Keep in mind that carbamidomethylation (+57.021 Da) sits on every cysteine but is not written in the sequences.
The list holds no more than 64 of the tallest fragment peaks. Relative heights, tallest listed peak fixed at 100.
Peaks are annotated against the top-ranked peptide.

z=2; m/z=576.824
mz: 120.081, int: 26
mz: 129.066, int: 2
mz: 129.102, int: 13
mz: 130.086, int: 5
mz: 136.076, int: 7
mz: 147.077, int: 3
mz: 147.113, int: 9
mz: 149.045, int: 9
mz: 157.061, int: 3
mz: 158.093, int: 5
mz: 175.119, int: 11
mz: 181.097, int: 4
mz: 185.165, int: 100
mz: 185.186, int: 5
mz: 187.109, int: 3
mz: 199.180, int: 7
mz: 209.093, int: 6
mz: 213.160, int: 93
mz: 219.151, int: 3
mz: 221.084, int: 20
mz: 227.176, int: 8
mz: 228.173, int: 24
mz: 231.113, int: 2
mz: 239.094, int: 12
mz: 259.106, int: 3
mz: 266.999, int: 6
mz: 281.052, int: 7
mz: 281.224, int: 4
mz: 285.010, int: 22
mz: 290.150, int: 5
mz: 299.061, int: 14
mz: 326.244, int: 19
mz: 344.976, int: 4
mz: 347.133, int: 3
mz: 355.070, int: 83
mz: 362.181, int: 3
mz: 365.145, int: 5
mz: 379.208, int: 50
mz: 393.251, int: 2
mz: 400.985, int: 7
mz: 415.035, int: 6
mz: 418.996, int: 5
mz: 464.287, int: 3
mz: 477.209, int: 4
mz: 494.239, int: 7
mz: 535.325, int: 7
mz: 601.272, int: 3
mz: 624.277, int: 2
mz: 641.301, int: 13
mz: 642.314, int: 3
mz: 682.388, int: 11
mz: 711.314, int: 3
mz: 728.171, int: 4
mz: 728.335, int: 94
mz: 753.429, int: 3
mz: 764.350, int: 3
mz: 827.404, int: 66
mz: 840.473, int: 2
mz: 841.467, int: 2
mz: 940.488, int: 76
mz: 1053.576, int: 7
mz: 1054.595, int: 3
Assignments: y1 = 175.119, y3 = 379.208, y4 = 494.239, y5 = 641.301, y6 = 728.335, y7 = 827.404, y8 = 940.488, y9 = 1053.576, b2 = 213.160, b3 = 326.244, y1-NH3 = 158.093, y3-NH3 = 362.181, y4-NH3 = 477.209, y5-NH3 = 624.277, y6-NH3 = 711.314, a2 = 185.165, VS internal = 187.109, LL-CO internal = 199.180, LL internal = 227.176, Imm-F = 120.081
Possible sequences:
  VLLVSFDGFR (very high, 99%)
Modifications: none; Chemical formula: C55H85N13O14; Theoretical neutral mass: 1151.6339 Da; From protein: Ectonucleotide pyrophosphatase/phosphodiesterase family member 5 (ENPP5, Q9UJA9); Taxon: Homo sapiens; Measured neutral mass: 1151.633 Da

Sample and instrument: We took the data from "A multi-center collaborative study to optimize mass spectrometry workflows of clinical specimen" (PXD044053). This one is from Homo sapiens. Peptides were produced with trypsin as the protease. The method of fragmentation was HCD.